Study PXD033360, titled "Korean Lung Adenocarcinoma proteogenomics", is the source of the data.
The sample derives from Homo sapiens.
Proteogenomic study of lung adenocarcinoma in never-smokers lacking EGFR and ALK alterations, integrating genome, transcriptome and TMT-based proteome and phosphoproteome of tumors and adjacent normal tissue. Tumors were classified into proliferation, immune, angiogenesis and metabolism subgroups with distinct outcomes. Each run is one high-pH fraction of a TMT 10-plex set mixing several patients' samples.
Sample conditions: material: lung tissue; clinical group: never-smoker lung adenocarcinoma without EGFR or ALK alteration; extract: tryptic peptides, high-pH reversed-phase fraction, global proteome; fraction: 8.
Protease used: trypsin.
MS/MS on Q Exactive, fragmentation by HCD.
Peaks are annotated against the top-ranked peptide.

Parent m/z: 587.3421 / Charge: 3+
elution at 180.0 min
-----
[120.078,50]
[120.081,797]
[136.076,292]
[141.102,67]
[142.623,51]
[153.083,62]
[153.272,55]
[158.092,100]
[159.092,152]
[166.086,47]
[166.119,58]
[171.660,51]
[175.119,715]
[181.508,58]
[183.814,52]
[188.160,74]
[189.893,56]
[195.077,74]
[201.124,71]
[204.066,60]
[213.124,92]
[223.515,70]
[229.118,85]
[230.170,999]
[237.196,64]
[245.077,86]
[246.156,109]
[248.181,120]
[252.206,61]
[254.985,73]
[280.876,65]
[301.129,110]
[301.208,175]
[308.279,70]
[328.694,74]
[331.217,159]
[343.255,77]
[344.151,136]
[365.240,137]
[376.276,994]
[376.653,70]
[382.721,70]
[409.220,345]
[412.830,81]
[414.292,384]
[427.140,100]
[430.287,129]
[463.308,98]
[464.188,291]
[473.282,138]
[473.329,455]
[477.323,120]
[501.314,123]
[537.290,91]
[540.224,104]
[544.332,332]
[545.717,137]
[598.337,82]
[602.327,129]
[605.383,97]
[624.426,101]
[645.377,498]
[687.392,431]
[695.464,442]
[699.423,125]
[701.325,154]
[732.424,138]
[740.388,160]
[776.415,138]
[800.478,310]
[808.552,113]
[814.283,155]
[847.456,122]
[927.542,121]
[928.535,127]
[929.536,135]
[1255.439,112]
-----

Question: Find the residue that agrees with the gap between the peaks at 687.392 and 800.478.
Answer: The peaks are 113.086 apart, matching leucine or isoleucine (L/I) with residue mass 113.084.

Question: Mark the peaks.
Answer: 175.119: y1+, 501.314: y4+, 687.392: y5+, 800.478: y6+, 331.217: b1+, 430.287: b2+, 544.332: b3+, 645.377: b4+, 776.415: b5+, 847.456: b6+, 158.092: y1-NH3+, 159.092: W immonium, 230.170: cleaved tag

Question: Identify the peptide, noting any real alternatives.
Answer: [+229.1629]-TVNTMALLWNVLR
Match confidence: 0.99

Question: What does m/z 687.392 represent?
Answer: m/z 687.392 is y5+: the last 5 residues (WNVLR), charge 1+.